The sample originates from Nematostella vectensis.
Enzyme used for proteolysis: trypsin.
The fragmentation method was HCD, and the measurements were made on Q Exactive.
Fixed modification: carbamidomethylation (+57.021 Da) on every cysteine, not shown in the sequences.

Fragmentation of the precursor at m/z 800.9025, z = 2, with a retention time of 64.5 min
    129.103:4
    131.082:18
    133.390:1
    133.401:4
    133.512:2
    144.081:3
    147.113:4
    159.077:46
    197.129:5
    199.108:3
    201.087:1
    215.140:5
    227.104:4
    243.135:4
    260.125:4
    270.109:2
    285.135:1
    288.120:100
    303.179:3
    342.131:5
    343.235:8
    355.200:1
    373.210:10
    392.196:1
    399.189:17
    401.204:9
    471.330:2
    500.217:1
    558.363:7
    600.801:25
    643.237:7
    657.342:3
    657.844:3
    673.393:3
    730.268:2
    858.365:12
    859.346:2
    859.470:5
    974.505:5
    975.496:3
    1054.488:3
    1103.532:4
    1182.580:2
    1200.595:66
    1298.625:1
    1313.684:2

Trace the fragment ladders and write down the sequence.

Precursor: m/z 800.9025; charge: 2+; neutral mass: 1599.790 Da.

We read the y series from the C-terminus, starting from water plus a proton (19.018):
y1 147.113: +128.095 = K
y3 343.235: +196.122 = a gap consistent with P + V
y4 471.330: +128.095 = K
y5 558.363: +87.033 = S
y6 673.393: +115.030 = D
y7 859.470: +186.077 = W
y8 974.505: +115.035 = D
y9 1103.532: +129.027 = E
y10 1200.595: +97.063 = P
y11 1313.684: +113.089 = L/I
From: last y ion; to: whole peptide (MH+); difference: 287.11 = a gap consistent with T + W

b ladder, read from the N-terminal end, beginning with a proton (1.007):
b2 159.077: +158.070 = a gap consistent with A + S, or G + T
b3 288.120: +129.043 = E
b4 401.204: +113.084 = L/I

The steps fix <gap 158.070>ELPEDWDSK<gap 196.122>K, where a mass stands for residues that they leave open. Mass does not tell L from I, so L stands for either.

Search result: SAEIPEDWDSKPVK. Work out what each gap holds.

- SA: calculated 158.069, observed 158.070
- PV: calculated 196.121, observed 196.122
Total: 1599.778 Da calculated, 1599.790 Da from the precursor.

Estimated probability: 0.99
Annotation: y1-H2O at 129.103, a2 at 131.082, y1 at 147.113, b2 at 159.077, internal PV at 197.129, internal PE-CO at 199.108, internal AE at 201.087, internal EI-CO at 215.140, internal PE at 227.104, internal EI at 243.135, a3 at 260.125, b3-H2O at 270.109, b3 at 288.120, internal PED at 342.131, y3 at 343.235, a4 at 373.210, b4 at 401.204, y4 at 471.330, y5 at 558.363, y10^2 at 600.801, internal PEDWD at 643.237, y11^2 at 657.342, y11^2 M+1 at 657.844, y6 at 673.393, internal PEDWDS at 730.268, y7 at 859.470, y8 at 974.505, y9 at 1103.532, y10-H2O at 1182.580, y10 at 1200.595, y11 at 1313.684